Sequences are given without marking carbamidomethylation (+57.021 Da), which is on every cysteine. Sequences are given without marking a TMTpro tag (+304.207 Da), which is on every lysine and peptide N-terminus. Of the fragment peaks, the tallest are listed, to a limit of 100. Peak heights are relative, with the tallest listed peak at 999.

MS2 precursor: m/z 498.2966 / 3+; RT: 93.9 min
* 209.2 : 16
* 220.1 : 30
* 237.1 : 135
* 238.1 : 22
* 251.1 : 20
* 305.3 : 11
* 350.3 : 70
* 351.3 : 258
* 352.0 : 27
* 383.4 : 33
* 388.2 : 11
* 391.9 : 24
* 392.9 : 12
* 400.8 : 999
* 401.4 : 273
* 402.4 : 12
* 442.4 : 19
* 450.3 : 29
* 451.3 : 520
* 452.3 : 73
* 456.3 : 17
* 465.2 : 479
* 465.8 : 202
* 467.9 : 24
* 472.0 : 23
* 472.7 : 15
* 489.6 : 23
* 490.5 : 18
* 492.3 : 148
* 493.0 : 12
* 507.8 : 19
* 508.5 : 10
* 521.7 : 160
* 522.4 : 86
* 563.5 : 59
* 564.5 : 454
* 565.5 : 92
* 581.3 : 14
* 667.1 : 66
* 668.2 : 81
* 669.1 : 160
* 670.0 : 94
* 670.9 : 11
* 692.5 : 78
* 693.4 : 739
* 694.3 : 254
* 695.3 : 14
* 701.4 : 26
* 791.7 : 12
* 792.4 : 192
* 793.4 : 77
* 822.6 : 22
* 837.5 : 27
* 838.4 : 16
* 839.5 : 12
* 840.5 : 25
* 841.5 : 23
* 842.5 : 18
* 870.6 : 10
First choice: CIDVHLK
Confidence: confident, 98%
PTMs: only the fixed ones | Chemical formula: C54[13C]14H115N13[15N]4O17S | Calculated mass: 1491.8729 Da | Source protein: Desmoplakin (DSP, P15924) | Location: 367-373 | Precursor neutral mass: 1491.868 Da
Assigned peaks:
ion	m/z
y4^2	400.8
b3	693.4
y1	451.3
b1 or b5^2	465.2
y2	564.5
y3^2	351.3
b3 M+1	694.3
b4	792.4
b6^2	521.7
prec-H2O^3	492.3
y2 M+1	565.5
b4 M+1	793.4
y1 M+1	452.3
y3	701.4

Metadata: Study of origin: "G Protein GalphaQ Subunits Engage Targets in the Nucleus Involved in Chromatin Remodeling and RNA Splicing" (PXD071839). Derived from Homo sapiens. Peptides were generated by digestion with trypsin. Fragmentation: CID; instrument: Orbitrap Fusion. Fragment masses are of low resolution, good to about 0.5 m/z.